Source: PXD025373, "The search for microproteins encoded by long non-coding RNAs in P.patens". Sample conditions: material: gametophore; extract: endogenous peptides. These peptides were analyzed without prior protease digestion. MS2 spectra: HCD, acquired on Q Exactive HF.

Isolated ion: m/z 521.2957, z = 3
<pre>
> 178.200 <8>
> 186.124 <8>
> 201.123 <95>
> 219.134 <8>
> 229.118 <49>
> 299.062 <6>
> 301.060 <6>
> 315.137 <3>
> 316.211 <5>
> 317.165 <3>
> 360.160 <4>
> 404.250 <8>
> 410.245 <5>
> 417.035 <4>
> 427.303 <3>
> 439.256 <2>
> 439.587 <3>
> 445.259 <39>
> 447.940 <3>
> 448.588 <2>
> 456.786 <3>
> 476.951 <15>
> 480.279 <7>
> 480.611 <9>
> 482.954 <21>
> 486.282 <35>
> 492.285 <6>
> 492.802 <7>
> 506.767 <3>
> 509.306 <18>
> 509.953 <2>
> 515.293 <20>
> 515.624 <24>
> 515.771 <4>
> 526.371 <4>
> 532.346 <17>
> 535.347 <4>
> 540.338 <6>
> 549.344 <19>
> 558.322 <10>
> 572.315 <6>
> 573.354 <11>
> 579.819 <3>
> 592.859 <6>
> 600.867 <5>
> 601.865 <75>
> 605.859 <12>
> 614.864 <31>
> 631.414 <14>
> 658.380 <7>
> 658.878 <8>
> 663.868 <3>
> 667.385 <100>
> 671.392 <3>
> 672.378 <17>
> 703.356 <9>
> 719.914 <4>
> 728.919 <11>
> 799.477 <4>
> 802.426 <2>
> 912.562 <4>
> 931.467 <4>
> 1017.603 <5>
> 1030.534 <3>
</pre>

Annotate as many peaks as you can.
186.124: GK internal, 201.123: a2, 219.134: y2, 229.118: b2, 316.211: y6^2, 317.165: MGK internal, 360.160: b3, 404.250: y4, 427.303: KGKI internal, 445.259: y13^3, 482.954: y14^3, 506.767: b10-H2O^2, 509.306: y10^2, 515.293: precursor-H2O^3, 515.624: precursor-NH3^3, 515.771: b10^2, 532.346: y5, 573.354: y11^2, 579.819: b11^2, 592.859: y12-H2O^2, 601.865: y12^2, 631.414: y6, 658.380: y13-H2O^2, 658.878: y13-NH3^2, 663.868: b13-NH3^2, 667.385: y13^2, 672.378: b13^2, 719.914: b14-H2O^2, 728.919: b14^2, 931.467: b9, 1017.603: y10, 1030.534: b10

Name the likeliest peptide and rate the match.
DLMGKGNSKVKGKIS (secure, 99%)